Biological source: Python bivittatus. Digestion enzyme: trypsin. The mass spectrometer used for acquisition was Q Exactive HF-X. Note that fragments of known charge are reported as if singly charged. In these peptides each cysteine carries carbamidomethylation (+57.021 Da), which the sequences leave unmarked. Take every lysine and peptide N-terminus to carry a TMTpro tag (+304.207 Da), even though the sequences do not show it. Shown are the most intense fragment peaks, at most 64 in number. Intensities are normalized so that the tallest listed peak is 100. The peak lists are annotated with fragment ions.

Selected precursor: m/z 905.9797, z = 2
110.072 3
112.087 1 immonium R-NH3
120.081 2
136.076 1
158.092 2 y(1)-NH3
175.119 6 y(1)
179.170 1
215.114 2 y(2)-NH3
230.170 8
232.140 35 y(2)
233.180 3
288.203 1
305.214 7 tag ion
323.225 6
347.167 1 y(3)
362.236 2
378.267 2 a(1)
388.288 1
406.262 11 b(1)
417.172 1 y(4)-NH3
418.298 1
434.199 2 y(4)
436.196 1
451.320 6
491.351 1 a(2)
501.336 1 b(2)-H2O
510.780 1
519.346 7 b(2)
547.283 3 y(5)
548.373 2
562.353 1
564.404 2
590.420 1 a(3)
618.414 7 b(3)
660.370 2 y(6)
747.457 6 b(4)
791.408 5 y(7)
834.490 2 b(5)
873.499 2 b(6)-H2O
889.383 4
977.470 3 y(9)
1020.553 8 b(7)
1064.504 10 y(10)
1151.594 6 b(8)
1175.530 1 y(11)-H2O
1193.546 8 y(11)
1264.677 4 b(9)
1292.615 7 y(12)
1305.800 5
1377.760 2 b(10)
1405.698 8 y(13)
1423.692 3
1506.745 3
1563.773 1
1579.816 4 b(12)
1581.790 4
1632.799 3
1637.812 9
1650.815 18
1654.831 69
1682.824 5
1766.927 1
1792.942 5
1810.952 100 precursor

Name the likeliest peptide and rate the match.
TLVESGEMILSDGR
How sure: 0.99

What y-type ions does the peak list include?
y1, y2, y3, y4, y5, y6, y7, y9, y10, y11, y12 and y13.

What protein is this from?
von Willebrand factor A domain-containing protein 8 (VWA8, A0A9F2NQF7), residues 766 to 779.